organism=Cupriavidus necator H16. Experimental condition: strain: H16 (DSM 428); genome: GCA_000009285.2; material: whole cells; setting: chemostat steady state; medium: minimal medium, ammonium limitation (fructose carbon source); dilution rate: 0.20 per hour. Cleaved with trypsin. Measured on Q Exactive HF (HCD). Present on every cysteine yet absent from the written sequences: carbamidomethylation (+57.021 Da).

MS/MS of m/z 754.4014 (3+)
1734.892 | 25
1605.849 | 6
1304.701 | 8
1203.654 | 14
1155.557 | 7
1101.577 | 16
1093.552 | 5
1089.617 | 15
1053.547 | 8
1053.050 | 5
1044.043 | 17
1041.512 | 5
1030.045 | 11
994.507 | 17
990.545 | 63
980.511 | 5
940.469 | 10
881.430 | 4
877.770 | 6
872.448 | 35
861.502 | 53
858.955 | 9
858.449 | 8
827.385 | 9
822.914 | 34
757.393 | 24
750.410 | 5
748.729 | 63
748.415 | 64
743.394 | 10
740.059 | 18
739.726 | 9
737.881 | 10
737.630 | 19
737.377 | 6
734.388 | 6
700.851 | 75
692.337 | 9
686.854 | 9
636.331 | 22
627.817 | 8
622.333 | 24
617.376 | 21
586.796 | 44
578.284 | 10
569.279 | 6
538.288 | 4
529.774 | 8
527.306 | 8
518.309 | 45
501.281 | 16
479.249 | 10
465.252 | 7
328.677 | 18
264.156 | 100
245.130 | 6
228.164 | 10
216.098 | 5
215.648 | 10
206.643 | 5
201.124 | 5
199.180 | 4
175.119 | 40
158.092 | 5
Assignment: RVRDEMGLTNVEIMVPFVR, confident
Calculated monoisotopic mass: 2260.1820 Da
Precursor mass error: +0.2 ppm
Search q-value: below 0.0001
Residues whose order the peaks leave open: V2-R3, M6-L8, P16-F17
Labelled peaks: b4^2 (264.156) | b12^2 (700.851) | y6 (748.415) | y8 (990.545) | p-17^3 (748.729) | y7 (861.502) | y4 (518.309) | b10^2 (586.796) | y1 (175.119) | b15^2 (872.448) | b14^2 (822.914) | y15 (1734.892) | b13^2 (757.393) | b11^2 (636.331) | y5 (617.376) | b5^2 (328.677) | b18^2 (1044.043) | b17^2 (994.507) | y4-17 (501.281) | y9 (1089.617) | y10 (1203.654) | b10-17^2 (578.284) | b8^2 (479.249) | b8-17 (940.469) | b12-17^2 (692.337) | b7-17 (827.385) | b9^2 (529.774) | b4 (527.306) | y11 (1304.701) | b11-17^2 (627.817) | y18^2 13C (1053.547) | b10-17 (1155.557) | y14 (1605.849) | internal IM (245.130) | b9-17 (1041.512) | internal TN (216.098) | y18^2 (1053.050) | b3^2 (206.643) | y1-17 (158.092)